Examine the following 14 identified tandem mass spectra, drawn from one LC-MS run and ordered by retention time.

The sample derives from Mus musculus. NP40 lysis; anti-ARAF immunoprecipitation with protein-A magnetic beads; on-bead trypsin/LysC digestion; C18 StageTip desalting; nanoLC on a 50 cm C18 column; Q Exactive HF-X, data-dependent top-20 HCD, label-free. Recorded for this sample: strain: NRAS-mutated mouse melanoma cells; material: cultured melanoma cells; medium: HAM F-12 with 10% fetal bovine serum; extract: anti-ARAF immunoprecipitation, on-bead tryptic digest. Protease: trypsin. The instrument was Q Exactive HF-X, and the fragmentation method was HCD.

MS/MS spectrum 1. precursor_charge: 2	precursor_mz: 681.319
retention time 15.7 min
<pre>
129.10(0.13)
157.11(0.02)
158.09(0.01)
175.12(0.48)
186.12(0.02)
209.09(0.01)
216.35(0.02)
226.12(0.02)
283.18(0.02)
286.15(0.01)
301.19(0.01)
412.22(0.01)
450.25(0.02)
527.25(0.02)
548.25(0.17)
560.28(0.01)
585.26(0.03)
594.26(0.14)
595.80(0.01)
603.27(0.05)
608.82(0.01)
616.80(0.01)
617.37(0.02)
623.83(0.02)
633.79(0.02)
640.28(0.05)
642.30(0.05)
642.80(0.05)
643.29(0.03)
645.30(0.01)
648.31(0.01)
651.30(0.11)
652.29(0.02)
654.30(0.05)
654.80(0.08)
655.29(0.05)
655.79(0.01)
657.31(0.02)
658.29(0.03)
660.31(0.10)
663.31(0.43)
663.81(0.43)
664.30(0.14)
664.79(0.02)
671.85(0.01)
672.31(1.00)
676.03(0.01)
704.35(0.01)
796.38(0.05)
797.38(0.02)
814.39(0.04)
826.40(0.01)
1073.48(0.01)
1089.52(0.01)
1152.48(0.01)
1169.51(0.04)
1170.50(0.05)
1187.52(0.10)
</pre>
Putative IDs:
* REFDRHSGSDR | 99%
Monoisotopic mass: 1360.6232 Da; Share of listed intensity explained: 53%; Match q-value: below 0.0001; Protein: SERPINE1 mRNA-binding protein 1 (Serbp1, Q9CY58)
Identified fragments: y1-H2O (157.11); y1-NH3 (158.09); y1 (175.12); b2 (286.15); b4 (548.25); b10-H2O^2 (585.26); b10^2 (594.26); y10^2 (603.27); y6-H2O (640.28); y6 (658.29); precursor-H2O^2 (672.31); b5 (704.35); y7-H2O (796.38); y7-NH3 (797.38); y7 (814.39); b10-H2O (1169.51); b10-NH3 (1170.50); b10 (1187.52)

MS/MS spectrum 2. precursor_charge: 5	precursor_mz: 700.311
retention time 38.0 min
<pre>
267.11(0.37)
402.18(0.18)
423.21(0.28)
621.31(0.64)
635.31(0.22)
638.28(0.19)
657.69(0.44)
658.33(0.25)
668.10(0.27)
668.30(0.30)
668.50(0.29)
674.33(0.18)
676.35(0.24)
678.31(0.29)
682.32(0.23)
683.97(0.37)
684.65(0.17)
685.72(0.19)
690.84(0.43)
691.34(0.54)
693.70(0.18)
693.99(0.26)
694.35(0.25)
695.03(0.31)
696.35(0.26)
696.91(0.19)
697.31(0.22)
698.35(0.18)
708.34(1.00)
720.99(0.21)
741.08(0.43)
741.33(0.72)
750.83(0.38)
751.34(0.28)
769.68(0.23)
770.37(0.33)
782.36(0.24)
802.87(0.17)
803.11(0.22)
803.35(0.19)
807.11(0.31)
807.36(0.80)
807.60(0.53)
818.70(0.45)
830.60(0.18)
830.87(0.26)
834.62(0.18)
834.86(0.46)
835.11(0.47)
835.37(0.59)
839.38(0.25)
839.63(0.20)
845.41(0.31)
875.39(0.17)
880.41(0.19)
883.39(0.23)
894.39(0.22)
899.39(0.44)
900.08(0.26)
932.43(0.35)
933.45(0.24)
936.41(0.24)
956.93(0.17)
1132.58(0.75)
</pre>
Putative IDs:
* GSQTYHQGGQFEQHFQHGGYQYSHSGFGQGR | 90%
Monoisotopic mass: 3496.5107 Da; Share of listed intensity explained: 26%; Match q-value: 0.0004; Protein: Protein FAM98A (Fam98a, Q3TJZ6)
Identified fragments: internal TYH (402.18); y8^2 (423.21); y6 (621.31); y17^3 (638.28); y18^3 (683.97); precursor-NH3^5 (696.91); y7 (708.34); y14^2 (750.83); y20^3 (769.68); y21^3 (818.70); y8 (845.41); y16^2 (883.39); y24^3 (899.39); y9 (932.43); y17^2 (956.93)

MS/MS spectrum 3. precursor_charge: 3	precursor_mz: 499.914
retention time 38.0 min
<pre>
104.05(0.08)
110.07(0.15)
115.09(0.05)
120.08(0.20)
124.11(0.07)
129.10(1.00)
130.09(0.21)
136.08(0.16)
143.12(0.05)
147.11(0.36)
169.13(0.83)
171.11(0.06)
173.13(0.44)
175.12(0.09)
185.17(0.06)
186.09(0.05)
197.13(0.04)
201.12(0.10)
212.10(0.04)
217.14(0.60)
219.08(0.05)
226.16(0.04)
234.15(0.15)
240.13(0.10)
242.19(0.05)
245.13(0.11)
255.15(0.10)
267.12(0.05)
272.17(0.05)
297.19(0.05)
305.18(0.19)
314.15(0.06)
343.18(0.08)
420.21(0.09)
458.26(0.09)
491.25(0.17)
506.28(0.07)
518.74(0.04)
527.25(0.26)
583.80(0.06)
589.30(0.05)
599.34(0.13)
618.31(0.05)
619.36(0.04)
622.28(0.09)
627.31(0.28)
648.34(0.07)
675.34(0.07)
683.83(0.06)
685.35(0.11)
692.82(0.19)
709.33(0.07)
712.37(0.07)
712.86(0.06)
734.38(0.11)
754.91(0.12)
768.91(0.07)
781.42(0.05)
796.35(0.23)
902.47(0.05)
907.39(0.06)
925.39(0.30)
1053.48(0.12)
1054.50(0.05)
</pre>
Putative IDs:
* LMSLKESSMADASK | 99%
Monoisotopic mass: 1496.7215 Da; Share of listed intensity explained: 64%; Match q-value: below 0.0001; Protein: Paired amphipathic helix protein Sin3a (Sin3a, Q60520)
Identified fragments: imm(M) (104.05); y1-H2O (129.10); y1-NH3 (130.09); y1 (147.11); internal SL-CO (173.13); internal SL (201.12); a2 (217.14); internal MS (219.08); y2 (234.15); internal LK (242.19); b2 (245.13); y3 (305.18); b3-H2O (314.15); b6-NH3^2 (343.18); y4 (420.21); internal SLKE (458.26); y5 (491.25); y10-NH3^2 (518.74); y10^2 (527.25); y11^2 (583.80); y12-H2O^2 (618.31); y6 (622.28); y12^2 (627.31); y13-H2O^2 (683.83); b6-NH3 (685.35); y13^2 (692.82); y7 (709.33); y8 (796.35); y9-H2O (907.39); y9 (925.39); y10 (1053.48)

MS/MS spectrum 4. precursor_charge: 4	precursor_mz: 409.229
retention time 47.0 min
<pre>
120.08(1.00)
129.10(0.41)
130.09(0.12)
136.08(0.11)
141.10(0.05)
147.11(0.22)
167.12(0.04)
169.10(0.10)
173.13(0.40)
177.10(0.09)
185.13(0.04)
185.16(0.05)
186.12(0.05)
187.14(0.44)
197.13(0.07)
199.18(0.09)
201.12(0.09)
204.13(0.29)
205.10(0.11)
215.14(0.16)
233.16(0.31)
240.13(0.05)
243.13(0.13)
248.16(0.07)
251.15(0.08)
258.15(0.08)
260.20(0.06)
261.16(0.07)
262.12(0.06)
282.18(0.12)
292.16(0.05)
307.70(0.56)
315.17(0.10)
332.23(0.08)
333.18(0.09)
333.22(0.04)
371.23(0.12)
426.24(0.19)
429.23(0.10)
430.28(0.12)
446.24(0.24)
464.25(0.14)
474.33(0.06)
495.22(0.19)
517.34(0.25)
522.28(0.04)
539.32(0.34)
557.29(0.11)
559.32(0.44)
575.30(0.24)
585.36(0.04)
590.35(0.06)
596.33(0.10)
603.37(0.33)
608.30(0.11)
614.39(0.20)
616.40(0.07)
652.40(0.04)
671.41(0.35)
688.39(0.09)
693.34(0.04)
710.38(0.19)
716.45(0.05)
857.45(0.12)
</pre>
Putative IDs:
* KYATLSLFNTYKGK | 99%
Monoisotopic mass: 1632.8875 Da; Share of listed intensity explained: 36%; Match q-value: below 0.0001; Protein: Protein PRRC2C (Prrc2c, Q3TLH4)
Identified fragments: imm(F) (120.08); y1-H2O (129.10); y1-NH3 (130.09); imm(Y) (136.08); y1 (147.11); y2-H2O (186.12); y2 (204.13); b2 (292.16); y3 (332.23); y7^2 (429.23); b4-H2O (446.24); b4 (464.25); b5-H2O (559.32); y5 (596.33); y6 (710.38); y7 (857.45)

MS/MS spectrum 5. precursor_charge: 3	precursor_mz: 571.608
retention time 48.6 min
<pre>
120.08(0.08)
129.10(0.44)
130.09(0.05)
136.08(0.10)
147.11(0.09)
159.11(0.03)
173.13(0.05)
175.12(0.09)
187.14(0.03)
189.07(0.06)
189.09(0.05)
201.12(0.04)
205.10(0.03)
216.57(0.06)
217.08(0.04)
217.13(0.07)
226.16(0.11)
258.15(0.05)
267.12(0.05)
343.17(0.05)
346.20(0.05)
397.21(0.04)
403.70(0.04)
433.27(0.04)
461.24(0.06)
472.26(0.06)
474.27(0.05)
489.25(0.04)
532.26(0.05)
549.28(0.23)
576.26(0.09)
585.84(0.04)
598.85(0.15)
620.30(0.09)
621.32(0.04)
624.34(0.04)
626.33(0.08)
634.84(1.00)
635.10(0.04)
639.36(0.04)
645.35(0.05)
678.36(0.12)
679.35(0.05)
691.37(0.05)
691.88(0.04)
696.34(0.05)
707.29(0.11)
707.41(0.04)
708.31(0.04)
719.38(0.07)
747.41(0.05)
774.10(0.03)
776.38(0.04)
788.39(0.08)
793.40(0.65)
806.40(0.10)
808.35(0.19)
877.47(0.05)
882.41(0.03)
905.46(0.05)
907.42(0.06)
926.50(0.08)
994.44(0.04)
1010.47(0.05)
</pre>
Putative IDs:
* MGRFQVSVTMDDAQK | 99%
Monoisotopic mass: 1711.8022 Da; Share of listed intensity explained: 30%; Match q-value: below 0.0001; Protein: Serine/threonine-protein kinase WNK1 (Wnk1, P83741)
Identified fragments: imm(F) (120.08); y1-H2O (129.10); y1-NH3 (130.09); y1 (147.11); b2 (189.07); y2-NH3 (258.15); b7^2 (403.70); y4 (461.24); internal GRFQ (489.25); y5 (576.26); b5 (620.30); a6 (691.37); b6 (719.38); b7-H2O (788.39); b7 (806.40); y7 (808.35); a8 (877.47); b8 (905.46); y8 (907.42); y9 (994.44)
Probably co-isolated: RGEPAIYRPLDPKPFPNYR (4+, m/z 572.31): y1 (175.12); b3 (343.17); y4 (549.28); b6 (624.34); y5 (696.34); y6 (793.40)

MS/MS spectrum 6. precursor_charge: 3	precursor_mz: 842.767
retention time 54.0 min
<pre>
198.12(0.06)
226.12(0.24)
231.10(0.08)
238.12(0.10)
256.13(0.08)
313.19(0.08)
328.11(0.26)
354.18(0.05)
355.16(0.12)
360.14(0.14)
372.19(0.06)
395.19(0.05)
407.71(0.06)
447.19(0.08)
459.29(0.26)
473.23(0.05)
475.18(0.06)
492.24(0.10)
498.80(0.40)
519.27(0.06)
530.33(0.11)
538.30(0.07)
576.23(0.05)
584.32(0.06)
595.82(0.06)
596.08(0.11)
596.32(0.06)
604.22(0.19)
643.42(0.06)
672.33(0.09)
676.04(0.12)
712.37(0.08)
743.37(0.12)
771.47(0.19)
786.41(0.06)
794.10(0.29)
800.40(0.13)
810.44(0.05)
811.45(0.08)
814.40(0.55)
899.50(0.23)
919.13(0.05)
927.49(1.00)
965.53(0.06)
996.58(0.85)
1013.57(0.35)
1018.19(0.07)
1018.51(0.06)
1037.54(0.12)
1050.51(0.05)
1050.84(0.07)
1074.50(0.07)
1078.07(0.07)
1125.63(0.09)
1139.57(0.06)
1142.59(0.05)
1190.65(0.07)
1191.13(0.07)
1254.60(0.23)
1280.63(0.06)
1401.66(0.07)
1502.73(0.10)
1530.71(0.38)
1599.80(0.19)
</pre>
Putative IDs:
* RVGETEAALPDDFEPQGALAPSKK | 99%
Monoisotopic mass: 2525.2762 Da; Share of listed intensity explained: 72%; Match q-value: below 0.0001; Protein: DNA-directed RNA polymerase I subunit RPA34 (Polr1g, Q76KJ5)
Identified fragments: internal PQ-CO (198.12); internal PQ (226.12); internal ET (231.10); internal APS-H2O (238.12); internal APS (256.13); internal PSK (313.19); internal PDD (328.11); internal PQGA (354.18); internal EPQ (355.16); internal ETE (360.14); b7^2 (372.19); b8^2 (407.71); y4 (459.29); internal PDDF (475.18); y10^2 (498.80); y5 (530.33); internal PQGALA (538.30); internal PDDFE (604.22); y6 (643.42); b6 (672.33); b7 (743.37); y8 (771.47); a8 (786.41); y15^2 (800.40); b8 (814.40); a9 (899.50); b9 (927.49); y10 (996.58); y11 (1125.63); b11 (1139.57); b12 (1254.60); b13 (1401.66); b14 (1530.71); y15 (1599.80)

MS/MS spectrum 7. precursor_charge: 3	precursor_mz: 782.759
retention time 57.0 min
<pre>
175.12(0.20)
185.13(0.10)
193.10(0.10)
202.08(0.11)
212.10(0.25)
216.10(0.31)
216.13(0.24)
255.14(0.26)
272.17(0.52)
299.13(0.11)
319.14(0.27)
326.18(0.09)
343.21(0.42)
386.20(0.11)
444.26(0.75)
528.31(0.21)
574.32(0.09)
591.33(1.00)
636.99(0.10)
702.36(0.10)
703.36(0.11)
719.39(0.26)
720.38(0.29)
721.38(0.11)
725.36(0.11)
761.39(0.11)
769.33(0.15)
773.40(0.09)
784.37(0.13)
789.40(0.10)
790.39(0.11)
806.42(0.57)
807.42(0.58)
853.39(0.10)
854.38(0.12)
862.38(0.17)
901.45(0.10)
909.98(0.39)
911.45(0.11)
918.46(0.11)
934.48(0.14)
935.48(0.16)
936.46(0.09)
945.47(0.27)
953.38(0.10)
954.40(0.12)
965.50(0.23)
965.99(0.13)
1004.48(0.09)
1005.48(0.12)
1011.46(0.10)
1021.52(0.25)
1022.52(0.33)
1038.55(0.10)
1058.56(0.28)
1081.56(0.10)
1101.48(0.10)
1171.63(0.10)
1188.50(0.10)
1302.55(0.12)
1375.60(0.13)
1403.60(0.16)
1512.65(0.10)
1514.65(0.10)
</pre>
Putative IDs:
* ALSKQPLWNHLLSYYKEQK | 90%
Monoisotopic mass: 2345.2532 Da; Share of listed intensity explained: 17%; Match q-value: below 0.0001; Protein: Regulator of nonsense transcripts 1 (Upf1, Q9EPU0)
Identified fragments: b2 (185.13); y3-H2O (386.20); b5 (528.31); y11-NH3^2 (703.36); y17^3 (721.38); y14-NH3^2 (901.45); y14^2 (909.98); y7 (945.47); y15-NH3^2 (965.50); y8 (1058.56); y17^2 (1081.56); y9 (1171.63)

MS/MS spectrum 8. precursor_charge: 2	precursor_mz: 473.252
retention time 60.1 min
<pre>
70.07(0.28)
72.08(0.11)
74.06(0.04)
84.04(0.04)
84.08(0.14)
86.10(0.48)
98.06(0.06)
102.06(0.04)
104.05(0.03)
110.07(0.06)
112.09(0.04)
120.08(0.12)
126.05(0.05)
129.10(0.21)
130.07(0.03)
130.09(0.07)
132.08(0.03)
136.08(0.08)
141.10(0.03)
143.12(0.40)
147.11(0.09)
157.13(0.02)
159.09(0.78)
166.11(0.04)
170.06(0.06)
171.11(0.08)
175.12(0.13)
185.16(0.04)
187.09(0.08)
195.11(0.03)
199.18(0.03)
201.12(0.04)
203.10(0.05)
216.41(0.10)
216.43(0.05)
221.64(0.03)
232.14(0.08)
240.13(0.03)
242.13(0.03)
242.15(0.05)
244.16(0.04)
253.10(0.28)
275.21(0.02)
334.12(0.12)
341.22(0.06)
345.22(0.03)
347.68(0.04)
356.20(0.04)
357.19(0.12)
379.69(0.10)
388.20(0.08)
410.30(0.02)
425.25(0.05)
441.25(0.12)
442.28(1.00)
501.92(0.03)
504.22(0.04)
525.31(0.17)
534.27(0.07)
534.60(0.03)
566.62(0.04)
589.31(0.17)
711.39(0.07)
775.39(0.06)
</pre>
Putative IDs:
* GLWM(ox)PLGR | 99%
Monoisotopic mass: 944.4902 Da; Share of listed intensity explained: 64%; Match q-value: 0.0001; Protein: Retinitis pigmentosa 9 protein homolog (rp9, P97762)
Identified fragments: imm(P) (70.07); imm(L/I) (86.10); imm(M) (104.05); imm(R-NH3) (112.09); a2 (143.12); imm(W) (159.09); b2 (171.11); y1 (175.12); y4^2 (221.64); y2 (232.14); internal WM(ox) (334.12); y3 (345.22); y6-CH4SO^2 (356.20); b3 (357.19); y6-NH3^2 (379.69); y6^2 (388.20); y4-NH3 (425.25); precursor-CH4SO^2 (441.25); y4 (442.28); b4 (504.22); y5-CH4SO (525.31); y5 (589.31); y6-CH4SO (711.39); y6 (775.39)

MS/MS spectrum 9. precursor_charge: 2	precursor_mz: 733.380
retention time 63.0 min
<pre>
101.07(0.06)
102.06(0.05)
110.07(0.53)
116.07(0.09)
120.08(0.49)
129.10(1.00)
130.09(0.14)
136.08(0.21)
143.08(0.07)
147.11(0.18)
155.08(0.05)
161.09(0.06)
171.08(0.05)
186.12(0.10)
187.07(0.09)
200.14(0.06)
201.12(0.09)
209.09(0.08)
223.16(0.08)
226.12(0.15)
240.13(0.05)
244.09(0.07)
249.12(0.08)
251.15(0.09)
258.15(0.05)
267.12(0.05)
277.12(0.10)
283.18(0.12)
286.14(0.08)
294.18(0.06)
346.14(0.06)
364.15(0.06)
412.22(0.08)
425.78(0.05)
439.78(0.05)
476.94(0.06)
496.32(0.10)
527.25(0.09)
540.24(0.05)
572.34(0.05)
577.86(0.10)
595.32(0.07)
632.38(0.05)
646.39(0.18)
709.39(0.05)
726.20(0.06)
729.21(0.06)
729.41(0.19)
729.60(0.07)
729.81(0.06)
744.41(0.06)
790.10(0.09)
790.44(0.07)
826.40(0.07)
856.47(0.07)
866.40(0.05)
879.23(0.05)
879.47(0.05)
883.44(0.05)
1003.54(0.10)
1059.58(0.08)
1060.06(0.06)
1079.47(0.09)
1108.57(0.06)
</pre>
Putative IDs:
* FESVFFHSLAGPK | 99%
Monoisotopic mass: 1464.7402 Da; Share of listed intensity explained: 48%; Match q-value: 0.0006; Protein: Serum response factor-binding protein 1 (Srfbp1, Q9CZ91)
Identified fragments: imm(E) (102.06); imm(H) (110.07); imm(F) (120.08); y1-H2O (129.10); y1-NH3 (130.09); y1 (147.11); internal AGP (226.12); a2 (249.12); b2 (277.12); y3-H2O (283.18); b3-H2O (346.14); b3 (364.15); y6 (572.34); y11^2 (595.32); y7 (709.39); y8 (856.47); y9 (1003.54)

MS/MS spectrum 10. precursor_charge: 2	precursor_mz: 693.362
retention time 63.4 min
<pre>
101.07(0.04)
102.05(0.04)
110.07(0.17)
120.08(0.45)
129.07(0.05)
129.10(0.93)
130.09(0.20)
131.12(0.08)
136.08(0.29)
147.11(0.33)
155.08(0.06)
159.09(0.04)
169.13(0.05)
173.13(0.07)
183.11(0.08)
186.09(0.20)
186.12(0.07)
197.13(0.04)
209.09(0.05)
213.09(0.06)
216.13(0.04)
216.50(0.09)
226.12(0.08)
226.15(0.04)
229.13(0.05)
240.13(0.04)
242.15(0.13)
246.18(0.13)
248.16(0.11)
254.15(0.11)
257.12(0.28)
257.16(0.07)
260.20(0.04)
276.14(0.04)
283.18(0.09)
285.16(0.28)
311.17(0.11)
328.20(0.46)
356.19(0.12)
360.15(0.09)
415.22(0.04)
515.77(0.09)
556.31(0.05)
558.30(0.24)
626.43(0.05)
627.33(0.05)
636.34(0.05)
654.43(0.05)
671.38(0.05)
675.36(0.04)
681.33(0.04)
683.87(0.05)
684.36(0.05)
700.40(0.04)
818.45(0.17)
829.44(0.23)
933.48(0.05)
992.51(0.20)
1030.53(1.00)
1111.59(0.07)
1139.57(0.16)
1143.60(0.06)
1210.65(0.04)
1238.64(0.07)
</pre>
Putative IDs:
* AGAGVPDFLPSAQR | 98%
Monoisotopic mass: 1384.7099 Da; Share of listed intensity explained: 44%; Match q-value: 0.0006; Protein: Zinc finger CCCH domain-containing protein 4 (Zc3h4, Q6ZPZ3)
Identified fragments: a2 (101.07); imm(F) (120.08); b2 (129.07); internal GAG (186.09); a4 (229.13); internal GVP (254.15); b4 (257.12); internal GAGV (285.16); a5 (328.20); b5 (356.19); internal PDF (360.15); y9^2 (515.77); y5 (558.30); y6 (671.38); precursor-H2O^2 (684.36); y7 (818.45); y8 (933.48); y9 (1030.53); y10-H2O (1111.59)

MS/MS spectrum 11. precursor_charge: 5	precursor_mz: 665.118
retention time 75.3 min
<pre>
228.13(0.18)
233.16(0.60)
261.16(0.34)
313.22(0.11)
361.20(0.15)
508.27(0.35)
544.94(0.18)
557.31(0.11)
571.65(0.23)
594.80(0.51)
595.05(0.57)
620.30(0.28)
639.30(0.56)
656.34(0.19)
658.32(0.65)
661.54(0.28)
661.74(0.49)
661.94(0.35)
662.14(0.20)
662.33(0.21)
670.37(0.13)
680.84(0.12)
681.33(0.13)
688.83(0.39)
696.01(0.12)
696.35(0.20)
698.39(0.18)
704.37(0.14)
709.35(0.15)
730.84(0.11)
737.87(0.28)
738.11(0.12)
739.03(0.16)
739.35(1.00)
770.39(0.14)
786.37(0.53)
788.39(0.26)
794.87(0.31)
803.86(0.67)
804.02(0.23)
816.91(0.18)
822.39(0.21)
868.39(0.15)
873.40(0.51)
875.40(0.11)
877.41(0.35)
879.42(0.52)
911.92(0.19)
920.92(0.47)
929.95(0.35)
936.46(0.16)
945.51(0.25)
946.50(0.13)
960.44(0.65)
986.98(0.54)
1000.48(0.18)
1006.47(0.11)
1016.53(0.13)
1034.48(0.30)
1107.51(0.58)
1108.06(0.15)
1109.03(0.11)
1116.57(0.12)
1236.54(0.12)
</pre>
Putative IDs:
* SKPLQEAVDRGHAADGPENLEFSSFMFWR | 90%
Monoisotopic mass: 3320.5673 Da; Share of listed intensity explained: 35%; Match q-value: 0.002; Protein: RNA-binding protein NOB1 (Nob1, Q8BW10)
Identified fragments: y2 (361.20); y3 (508.27); b16^3 (544.94); b18^3 (620.30); y4 (639.30); b19^3 (658.32); b20^3 (696.01); b20^3+i (696.35); b21^3 (739.03); y5 (786.37); b15^2 (788.39); b16^2 (816.91); y6 (873.40); b18^2 (929.95); y7 (960.44); b19^2 (986.98); y8 (1107.51); y9 (1236.54)

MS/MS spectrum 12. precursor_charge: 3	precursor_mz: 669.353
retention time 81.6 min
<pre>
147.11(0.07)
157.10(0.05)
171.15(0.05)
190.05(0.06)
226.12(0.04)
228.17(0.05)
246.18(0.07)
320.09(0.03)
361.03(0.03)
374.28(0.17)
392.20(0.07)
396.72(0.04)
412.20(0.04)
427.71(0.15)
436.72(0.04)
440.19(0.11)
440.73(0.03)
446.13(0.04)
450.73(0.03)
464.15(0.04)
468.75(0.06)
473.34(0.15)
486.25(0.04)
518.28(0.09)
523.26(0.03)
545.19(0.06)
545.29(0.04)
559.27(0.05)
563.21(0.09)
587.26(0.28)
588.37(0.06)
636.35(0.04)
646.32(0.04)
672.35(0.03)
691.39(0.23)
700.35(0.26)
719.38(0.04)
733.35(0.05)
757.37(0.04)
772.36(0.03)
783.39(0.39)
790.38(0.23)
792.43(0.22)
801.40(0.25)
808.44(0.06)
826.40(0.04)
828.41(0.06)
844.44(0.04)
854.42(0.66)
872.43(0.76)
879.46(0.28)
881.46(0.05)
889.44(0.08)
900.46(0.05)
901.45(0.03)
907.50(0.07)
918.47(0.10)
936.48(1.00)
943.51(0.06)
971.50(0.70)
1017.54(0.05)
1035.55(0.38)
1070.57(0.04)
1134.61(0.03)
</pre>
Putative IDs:
* (ac)-M(ox)LHFLTAVVGSTCDVKVK | 99%
Monoisotopic mass: 2005.0377 Da; Share of listed intensity explained: 84%; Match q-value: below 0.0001; Protein: Ataxin-2-like protein (Atxn2l, Q7TQH0)
Identified fragments: y1 (147.11); internal VG (157.10); b1 (190.05); y2-H2O (228.17); y2 (246.18); internal TCD (320.09); y3 (374.28); b6-H2O^2 (392.20); y7^2 (396.72); a3 (412.20); b7-H2O^2 (427.71); b7^2 (436.72); y9^2 (468.75); y4 (473.34); b8^2 (486.25); y10^2 (518.28); b4-CH4SO (523.26); a4 (559.27); b4 (587.26); y5 (588.37); b5-CH4SO (636.35); a5 (672.35); y6 (691.39); b5 (700.35); b6-H2O (783.39); y7 (792.43); b6 (801.40); b7-CH4SO (808.44); b7-H2O (854.42); b7 (872.43); y8 (879.46); b8-CH4SO (907.50); y9-H2O (918.47); y9 (936.48); a8 (943.51); b8 (971.50); y10-H2O (1017.54); y10 (1035.55); b9 (1070.57)

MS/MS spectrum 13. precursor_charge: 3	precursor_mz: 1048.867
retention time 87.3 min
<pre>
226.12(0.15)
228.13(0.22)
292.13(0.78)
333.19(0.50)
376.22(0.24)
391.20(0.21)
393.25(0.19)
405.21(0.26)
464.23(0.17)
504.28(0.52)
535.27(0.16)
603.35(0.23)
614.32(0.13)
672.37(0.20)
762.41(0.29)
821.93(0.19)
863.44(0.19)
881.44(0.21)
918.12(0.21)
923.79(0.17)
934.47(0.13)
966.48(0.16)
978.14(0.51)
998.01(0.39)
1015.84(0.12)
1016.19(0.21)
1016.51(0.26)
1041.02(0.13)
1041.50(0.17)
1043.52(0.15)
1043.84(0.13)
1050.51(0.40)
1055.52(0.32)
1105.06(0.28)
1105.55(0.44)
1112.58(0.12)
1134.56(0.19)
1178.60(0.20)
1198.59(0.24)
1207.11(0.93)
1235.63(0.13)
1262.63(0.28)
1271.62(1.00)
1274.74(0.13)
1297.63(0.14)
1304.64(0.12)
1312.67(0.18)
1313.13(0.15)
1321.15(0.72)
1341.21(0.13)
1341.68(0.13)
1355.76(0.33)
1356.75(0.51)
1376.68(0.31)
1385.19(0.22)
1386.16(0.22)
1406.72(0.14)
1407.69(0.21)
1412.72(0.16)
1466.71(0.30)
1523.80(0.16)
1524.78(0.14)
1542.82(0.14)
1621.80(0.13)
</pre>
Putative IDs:
* VLYQVEGFVDKNNDLLYRDLSQAMWK | 99%
Monoisotopic mass: 3143.5750 Da; Share of listed intensity explained: 67%; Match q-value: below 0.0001; Protein: Unconventional myosin-Ib (Myo1b, P46735)
Identified fragments: internal QV (228.13); internal YQ (292.13); y2 (333.19); b3 (376.22); internal YQV (391.20); internal LYQ (405.21); y3 (464.23); b4 (504.28); y4 (535.27); b5 (603.35); y12^2 (762.41); y7 (863.44); y23^3 (923.79); y24^3 (978.14); y16^2 (998.01); y25^3 (1015.84); y17^2 (1055.52); y18^2 (1105.06); y18^2+i (1105.55); y9 (1134.56); y19^2 (1178.60); y20-NH3^2 (1198.59); y20^2 (1207.11); y21-H2O^2 (1262.63); y21^2 (1271.62); y10 (1297.63); y22-NH3^2 (1312.67); y22^2 (1321.15); b23^2 (1341.21); y23-NH3^2 (1376.68); y23^2 (1385.19); b24^2 (1406.72); y24^2 (1466.71); y12 (1523.80); b14 (1621.80)

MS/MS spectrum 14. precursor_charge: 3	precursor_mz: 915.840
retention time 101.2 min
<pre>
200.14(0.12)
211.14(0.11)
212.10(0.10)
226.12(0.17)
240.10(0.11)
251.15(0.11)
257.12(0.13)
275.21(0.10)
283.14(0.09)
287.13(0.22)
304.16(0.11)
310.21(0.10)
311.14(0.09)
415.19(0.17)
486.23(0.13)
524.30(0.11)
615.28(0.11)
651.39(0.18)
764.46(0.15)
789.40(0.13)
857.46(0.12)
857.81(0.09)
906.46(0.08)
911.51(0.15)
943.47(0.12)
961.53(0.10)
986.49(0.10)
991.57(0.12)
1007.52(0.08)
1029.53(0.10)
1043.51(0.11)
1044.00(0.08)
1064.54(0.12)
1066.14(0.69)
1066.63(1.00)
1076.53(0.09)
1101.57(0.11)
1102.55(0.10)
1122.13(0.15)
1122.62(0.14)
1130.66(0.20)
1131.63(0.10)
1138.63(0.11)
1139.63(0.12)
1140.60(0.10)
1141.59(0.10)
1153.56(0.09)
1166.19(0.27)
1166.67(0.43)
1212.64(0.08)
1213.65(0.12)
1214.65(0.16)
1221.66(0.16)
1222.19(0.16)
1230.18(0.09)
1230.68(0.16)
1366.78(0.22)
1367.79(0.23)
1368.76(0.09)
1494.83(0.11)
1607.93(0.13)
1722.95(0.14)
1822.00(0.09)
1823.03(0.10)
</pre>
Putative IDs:
* TGQQAEPLVVDLKDLFQVIYNVKK | 90%
Monoisotopic mass: 2744.5113 Da; Share of listed intensity explained: 46%; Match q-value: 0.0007; Protein: Disabled homolog 2 (Dab2, P98078)
Identified fragments: y2 (275.21); b3 (287.13); internal PLV (310.21); b4 (415.19); b5 (486.23); b6 (615.28); y5 (651.39); y6 (764.46); b9-H2O (906.46); y18^2 (1066.14); y18^2+i (1066.63); y19-NH3^2 (1122.13); y19^2 (1130.66); y20^2 (1166.19); y21^2 (1230.18); y21^2+i (1230.68); y11 (1366.78); y11+i (1367.79); y13 (1607.93); y14 (1722.95)